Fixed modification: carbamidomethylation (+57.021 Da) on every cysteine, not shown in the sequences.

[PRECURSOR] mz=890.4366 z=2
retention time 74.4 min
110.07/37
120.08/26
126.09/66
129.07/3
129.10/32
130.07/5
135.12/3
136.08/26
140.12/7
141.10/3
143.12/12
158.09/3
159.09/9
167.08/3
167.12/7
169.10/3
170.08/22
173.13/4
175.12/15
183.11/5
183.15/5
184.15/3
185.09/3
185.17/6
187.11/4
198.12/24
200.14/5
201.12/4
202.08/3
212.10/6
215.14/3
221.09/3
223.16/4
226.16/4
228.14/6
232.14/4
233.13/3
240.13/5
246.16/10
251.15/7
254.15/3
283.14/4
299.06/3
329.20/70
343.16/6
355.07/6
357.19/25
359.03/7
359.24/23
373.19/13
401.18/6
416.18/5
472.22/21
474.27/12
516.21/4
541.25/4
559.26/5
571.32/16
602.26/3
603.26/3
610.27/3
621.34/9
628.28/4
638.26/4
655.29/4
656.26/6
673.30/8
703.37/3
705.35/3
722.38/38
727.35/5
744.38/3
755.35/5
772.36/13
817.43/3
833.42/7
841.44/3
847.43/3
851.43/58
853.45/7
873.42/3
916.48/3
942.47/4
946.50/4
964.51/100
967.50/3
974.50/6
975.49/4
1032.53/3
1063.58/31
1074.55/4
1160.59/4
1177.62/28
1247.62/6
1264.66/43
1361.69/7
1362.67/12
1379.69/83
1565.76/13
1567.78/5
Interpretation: K(+86.00)WDSNVIETFDIAR - good
Molecular formula: C79H118N20O27
Intensity explained: 48%
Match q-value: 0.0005
Source protein: START domain-containing protein 10 (Stard10, Q9JMD3)
Protein's organism: Mus musculus
Measured neutral mass: 1778.859 Da
Order not shown by the fragments: none
Peak assignments: imm F at 120.08, y1-NH3+ at 158.09, imm W at 159.09, y1+ at 175.12, a1+ at 187.11, SN internal at 202.08, y2+ at 246.16, y3+ at 359.24, a2+ at 373.19, b2+ at 401.18, DSNV internal at 416.18, y4+ at 474.27, b3+ at 516.21, y5+ at 621.34, y6-NH3+ at 705.35, y6+ at 722.38, y7-H2O+ at 833.42, y7+ at 851.43, y8-H2O+ at 946.50, y8+ at 964.51, y9+ at 1063.58, y10-NH3+ at 1160.59, y10+ at 1177.62, y11-NH3+ at 1247.62, y11+ at 1264.66, y12-H2O+ at 1361.69, y12-NH3+ at 1362.67, y12+ at 1379.69, y13+ at 1565.76

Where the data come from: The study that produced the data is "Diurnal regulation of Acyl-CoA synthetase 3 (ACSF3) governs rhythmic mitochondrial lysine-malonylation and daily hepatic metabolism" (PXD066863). The specimen is from Mus musculus. Liver extracts in 8 M urea with inhibitors, mixed with heavy SILAC reference, reduced, alkylated, LysC/trypsin digested, HLB desalted; anti-malonyl-lysine immunoaffinity enrichment; nanoLC C18 90-min gradient on Orbitrap Exploris 480. The sample: material: liver; genotype: Acsf3 knockdown (sh-Acsf3); time: 21 hour; extract: anti-malonyl-lysine antibody enrichment; spike-in: heavy SILAC liver reference mix. Digested with trypsin. Instrument used: Orbitrap Exploris 480. Fragmentation used: HCD.